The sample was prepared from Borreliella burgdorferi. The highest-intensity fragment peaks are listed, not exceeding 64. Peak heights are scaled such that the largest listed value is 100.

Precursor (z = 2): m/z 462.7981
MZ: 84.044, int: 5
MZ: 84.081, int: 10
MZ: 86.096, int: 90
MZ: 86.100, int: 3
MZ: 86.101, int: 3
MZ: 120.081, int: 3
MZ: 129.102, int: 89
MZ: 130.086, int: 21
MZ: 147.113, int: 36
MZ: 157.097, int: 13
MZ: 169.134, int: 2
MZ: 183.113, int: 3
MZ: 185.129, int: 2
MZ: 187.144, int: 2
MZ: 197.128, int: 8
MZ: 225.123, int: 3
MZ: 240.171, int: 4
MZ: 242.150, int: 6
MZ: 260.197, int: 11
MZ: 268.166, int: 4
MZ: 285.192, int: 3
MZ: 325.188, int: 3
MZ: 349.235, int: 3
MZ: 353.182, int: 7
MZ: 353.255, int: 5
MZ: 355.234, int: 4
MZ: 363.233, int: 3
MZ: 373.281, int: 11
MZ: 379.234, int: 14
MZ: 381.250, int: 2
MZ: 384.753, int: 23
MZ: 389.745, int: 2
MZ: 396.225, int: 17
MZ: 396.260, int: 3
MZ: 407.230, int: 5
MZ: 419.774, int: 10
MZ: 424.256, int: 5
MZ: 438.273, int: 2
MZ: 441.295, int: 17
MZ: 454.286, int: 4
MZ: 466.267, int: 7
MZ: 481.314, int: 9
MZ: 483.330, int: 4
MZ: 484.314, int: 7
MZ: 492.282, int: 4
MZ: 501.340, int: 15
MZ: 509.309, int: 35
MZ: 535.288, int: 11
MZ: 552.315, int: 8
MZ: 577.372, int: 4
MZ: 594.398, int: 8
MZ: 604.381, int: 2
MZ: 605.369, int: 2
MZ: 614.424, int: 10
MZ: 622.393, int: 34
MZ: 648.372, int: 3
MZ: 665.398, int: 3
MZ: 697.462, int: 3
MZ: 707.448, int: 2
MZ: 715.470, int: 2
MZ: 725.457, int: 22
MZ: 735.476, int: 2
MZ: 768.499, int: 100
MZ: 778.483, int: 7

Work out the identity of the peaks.
84.044 is a1; 84.081 is imm. K-NH3; 86.096 is imm. L/I; 129.102 is y1-H2O; 130.086 is y1-NH3; 147.113 is y1; 197.128 is a2; 225.123 is b2; 260.197 is y2; 355.234 is internal QIL; 373.281 is y3; 389.745 is b7 2+; 396.260 is a4; 407.230 is b4-NH3; 424.256 is b4; 454.286 is p-NH3 2+; 483.330 is y4-H2O; 484.314 is y4-NH3; 501.340 is y4; 535.288 is b5-NH3; 552.315 is b5; 648.372 is b6-NH3; 665.398 is b6; 778.483 is b7

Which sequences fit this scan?
(-18.01)-EIKAQILK (almost certain)